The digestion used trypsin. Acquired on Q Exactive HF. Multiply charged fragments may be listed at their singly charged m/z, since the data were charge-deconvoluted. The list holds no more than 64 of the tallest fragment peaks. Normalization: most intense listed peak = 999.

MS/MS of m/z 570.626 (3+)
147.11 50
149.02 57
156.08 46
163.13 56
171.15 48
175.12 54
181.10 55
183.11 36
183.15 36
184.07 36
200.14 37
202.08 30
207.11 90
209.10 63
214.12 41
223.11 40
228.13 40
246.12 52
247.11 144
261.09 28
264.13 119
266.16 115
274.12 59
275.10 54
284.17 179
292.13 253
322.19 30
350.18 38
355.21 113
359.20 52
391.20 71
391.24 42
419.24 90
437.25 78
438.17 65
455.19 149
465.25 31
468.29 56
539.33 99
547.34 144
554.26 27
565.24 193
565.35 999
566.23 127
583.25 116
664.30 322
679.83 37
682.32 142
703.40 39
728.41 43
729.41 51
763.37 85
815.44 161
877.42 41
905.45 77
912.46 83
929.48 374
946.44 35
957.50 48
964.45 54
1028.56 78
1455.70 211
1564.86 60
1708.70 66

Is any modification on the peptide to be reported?
Negative.

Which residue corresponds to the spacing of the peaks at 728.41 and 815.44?
Spacing 87.03 -> serine (S), residue mass 87.03.

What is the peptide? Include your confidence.
QYYQVVNSYPLAHK 0.99

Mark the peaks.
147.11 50 y1
149.02 57 ?
156.08 46 ?
163.13 56 ?
171.15 48 ?
175.12 54 ?
181.10 55 ?
183.11 36 ?
183.15 36 ?
184.07 36 internal NS-H2O
200.14 37 internal QV-CO
202.08 30 internal NS
207.11 90 ?
209.10 63 internal AH
214.12 41 internal VN
223.11 40 ?
228.13 40 internal QV
246.12 52 ?
247.11 144 ?
261.09 28 ?
264.13 119 a2
266.16 115 y2-H2O
274.12 59 b2-H2O
275.10 54 b2-NH3
284.17 179 y2
292.13 253 b2
322.19 30 internal LAH
350.18 38 ?
355.21 113 y3
359.20 52 ?
391.20 71 internal YQV
391.24 42 ?
419.24 90 internal PLAH
437.25 78 ?
438.17 65 b3-NH3
455.19 149 b3
465.25 31 y8++
468.29 56 y4
539.33 99 ?
547.34 144 ?
554.26 27 internal YYQV
565.24 193 b4-H2O
565.35 999 y5
566.23 127 ?
583.25 116 b4
664.30 322 b5-H2O
679.83 37 ?
682.32 142 b5
703.40 39 ?
728.41 43 y6
729.41 51 ?
763.37 85 b6-H2O
815.44 161 y7
877.42 41 b7-H2O
905.45 77 ?
912.46 83 y8-NH3
929.48 374 y8
946.44 35 ?
957.50 48 ?
964.45 54 b8-H2O
1028.56 78 y9
1455.70 211 ?
1564.86 60 ?
1708.70 66 ?

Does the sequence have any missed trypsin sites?
No site was missed.

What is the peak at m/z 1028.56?
m/z 1028.56 is assigned as y9, that is, the last 9 residues (VNSYPLAHK), charge 1+.

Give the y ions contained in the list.
y1, y2, y3, y4, y5, y6, y7, y8 and y9.

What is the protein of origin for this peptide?
Probable ATP-dependent RNA helicase DDX20 (Ddx20, Q9JJY4), residues 279 to 292; number of other genes with the same peptide: 1.